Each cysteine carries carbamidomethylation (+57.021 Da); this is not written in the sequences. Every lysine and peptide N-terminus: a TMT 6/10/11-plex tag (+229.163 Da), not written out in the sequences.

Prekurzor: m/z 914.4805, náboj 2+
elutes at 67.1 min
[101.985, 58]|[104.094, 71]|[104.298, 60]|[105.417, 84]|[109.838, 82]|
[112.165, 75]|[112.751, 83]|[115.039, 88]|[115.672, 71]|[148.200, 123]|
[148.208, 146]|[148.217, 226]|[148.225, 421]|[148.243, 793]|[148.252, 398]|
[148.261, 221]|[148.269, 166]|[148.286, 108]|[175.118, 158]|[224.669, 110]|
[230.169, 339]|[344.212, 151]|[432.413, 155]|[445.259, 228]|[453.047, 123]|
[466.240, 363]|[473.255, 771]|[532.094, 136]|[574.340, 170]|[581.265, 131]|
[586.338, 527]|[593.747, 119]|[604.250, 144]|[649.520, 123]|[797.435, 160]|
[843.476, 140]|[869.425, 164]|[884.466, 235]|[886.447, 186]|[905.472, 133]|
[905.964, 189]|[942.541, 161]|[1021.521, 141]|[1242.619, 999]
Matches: {"NEIPNSHILDQYR": "99%"}
Modified residues: only the fixed ones
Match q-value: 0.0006
Organism: Felis catus
Order not shown by the fragments: P4-N5, Q11-Y12
Matched peaks: [(175.118, "y1+"), (466.240, "y3+"), (581.265, "y4+"), (1242.619, "y10+"), (344.212, "b1+"), (473.255, "b2+"), (586.338, "b3+"), (797.435, "b5+"), (884.466, "b6+"), (1021.521, "b7+"), (445.259, "a2+"), (905.472, "precursor-H2O++"), (905.964, "precursor-NH3++"), (230.169, "whole tag")]

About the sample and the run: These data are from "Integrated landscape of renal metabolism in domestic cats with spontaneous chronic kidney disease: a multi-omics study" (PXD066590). The sample was sourced from Felis catus. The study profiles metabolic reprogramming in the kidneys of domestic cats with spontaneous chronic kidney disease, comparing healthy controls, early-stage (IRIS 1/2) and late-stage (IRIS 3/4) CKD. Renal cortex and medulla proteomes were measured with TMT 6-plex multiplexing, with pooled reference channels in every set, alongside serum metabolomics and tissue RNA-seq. Conditions of this sample: material: kidney cortex. Digested with trypsin. Source instrument: Orbitrap Fusion Lumos.